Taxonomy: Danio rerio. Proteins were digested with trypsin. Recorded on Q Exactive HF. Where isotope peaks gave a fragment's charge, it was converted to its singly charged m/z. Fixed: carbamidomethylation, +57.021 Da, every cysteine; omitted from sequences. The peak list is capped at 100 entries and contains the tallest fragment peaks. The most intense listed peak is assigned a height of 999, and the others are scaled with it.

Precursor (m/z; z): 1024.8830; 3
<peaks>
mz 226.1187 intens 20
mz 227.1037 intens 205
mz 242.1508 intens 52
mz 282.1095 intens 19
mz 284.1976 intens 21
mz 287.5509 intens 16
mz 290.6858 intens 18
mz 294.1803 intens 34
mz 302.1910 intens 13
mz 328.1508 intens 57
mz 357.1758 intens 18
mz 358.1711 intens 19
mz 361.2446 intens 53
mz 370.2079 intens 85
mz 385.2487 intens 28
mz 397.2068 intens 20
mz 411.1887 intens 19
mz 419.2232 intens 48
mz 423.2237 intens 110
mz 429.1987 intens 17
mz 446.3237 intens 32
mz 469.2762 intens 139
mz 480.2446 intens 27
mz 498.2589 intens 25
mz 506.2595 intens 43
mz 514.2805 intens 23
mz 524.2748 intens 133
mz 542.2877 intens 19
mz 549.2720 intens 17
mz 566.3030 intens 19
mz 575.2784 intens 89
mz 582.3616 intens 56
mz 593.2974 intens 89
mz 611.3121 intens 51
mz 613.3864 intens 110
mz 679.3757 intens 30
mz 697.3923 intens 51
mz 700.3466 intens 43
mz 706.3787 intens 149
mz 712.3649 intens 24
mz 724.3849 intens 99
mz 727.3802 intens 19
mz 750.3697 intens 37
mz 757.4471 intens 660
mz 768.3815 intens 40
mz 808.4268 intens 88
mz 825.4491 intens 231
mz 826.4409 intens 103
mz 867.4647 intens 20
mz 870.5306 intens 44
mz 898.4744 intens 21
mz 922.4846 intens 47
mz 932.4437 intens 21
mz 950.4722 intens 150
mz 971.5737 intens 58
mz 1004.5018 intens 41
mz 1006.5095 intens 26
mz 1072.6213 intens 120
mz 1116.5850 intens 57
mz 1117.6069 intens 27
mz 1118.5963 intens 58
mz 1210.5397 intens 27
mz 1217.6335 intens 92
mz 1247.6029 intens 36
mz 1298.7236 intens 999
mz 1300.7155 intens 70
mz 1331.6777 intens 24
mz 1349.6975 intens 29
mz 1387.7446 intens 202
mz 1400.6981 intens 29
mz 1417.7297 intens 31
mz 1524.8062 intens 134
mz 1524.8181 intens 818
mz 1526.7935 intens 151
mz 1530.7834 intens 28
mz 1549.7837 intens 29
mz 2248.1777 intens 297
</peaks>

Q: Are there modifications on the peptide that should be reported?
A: Negative.

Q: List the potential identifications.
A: LQQVLDQPPVETSLPEPETTIPEAVTIK 99%

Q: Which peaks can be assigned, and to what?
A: QP internal (226.1187), PE internal (227.1037), b2 (242.1508), PPV internal (294.1803), PET internal (328.1508), LDQ internal (357.1758), y3 (361.2446), b3 (370.2079), PEAV internal (397.2068), PPVE internal (423.2237), PETT internal (429.1987), b4 (469.2762), PEAVT internal (498.2589), PPVET internal (524.2748), b5 (582.3616), b6-H2O (679.3757), b6 (697.3923), y7 (757.4471), b7-NH3 (808.4268), b7 (825.4491), y8 (870.5306), y9 (971.5737), y10 (1072.6213), y12 (1298.7236), b12-NH3 (1331.6777), b13-H2O (1417.7297), y14 (1524.8181), y21 (2248.1777)

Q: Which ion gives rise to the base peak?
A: You are looking at y12 at m/z 1298.7236, which corresponds to the last 12 residues (PETTIPEAVTIK), charge 1+.

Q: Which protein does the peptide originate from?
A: Thymopoietin b (tmpob, Q503J3), residues 130 to 157.

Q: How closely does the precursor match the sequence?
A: Calculation gives m/z 1024.8832, hence an error of -0.2 ppm.